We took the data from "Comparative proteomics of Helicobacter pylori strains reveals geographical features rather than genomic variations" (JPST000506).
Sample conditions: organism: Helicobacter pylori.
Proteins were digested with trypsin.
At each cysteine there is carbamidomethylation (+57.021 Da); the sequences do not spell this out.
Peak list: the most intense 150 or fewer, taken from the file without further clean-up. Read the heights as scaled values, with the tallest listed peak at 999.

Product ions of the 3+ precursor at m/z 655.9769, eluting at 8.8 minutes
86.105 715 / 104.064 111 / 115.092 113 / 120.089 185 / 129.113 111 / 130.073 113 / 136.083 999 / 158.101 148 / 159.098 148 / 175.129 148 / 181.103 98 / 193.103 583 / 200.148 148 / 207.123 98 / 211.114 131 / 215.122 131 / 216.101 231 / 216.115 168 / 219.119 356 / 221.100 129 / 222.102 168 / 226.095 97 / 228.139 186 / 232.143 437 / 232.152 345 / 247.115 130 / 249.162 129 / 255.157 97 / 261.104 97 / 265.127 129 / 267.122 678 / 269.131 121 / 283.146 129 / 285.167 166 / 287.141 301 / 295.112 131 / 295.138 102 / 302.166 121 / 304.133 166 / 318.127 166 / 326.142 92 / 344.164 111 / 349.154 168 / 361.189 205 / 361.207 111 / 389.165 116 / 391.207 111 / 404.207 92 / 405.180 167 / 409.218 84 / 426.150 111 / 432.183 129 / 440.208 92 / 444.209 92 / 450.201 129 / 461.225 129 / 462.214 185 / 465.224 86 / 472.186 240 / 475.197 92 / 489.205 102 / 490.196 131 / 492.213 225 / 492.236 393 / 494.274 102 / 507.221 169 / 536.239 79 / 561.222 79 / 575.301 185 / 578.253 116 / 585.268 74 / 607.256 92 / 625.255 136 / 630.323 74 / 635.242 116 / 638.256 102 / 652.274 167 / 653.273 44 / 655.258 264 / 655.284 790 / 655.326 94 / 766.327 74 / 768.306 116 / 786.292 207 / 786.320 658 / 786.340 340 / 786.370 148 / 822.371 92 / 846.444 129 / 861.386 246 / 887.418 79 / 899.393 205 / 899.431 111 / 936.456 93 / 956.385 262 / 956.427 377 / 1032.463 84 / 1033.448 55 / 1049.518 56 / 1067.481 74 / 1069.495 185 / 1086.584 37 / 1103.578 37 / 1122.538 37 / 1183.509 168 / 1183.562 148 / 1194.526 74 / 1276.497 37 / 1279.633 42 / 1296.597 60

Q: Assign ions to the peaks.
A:
232.143 → y2 +GR
361.189 → y3 +E
492.213 → y4 +M
786.320 → y6 +MY
899.393 → y7 +I
450.201 → y7^2+
956.427 → y8 +G
1069.495 → y9 +L
1183.562 → y10 +N
1296.597 → y11 +I
221.100 → b2 +GY
507.221 → b5 +TNA
1067.481 → b10
215.122 → y2-NH3
344.164 → y3-NH3
475.197 → y4-NH3
638.256 → y5-NH3
768.306 → y6-H2O
1279.633 → y11-NH3
304.133 → b3-H2O
489.205 → b5-H2O
490.196 → b5-NH3
652.274 → b6-H2O
766.327 → b7-NH3
1049.518 → b10-H2O
193.103 → a2
426.150 → internal MYM
129.113 → Imm-R
653.273 → b6-H2O 13C

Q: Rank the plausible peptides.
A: GYTNAYINLGIMYMEGR, 99%

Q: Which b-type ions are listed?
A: b2, b5 and b10.

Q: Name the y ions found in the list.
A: y2, y3, y4, y6, y7, y8, y9, y10 and y11.

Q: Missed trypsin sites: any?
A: Missed cleavages: none.

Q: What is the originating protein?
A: beta-lactamase (BCM300_01451, A0A238GWY1, Helicobacter pylori), residues 132 to 148; number of other genes with the same peptide: 32.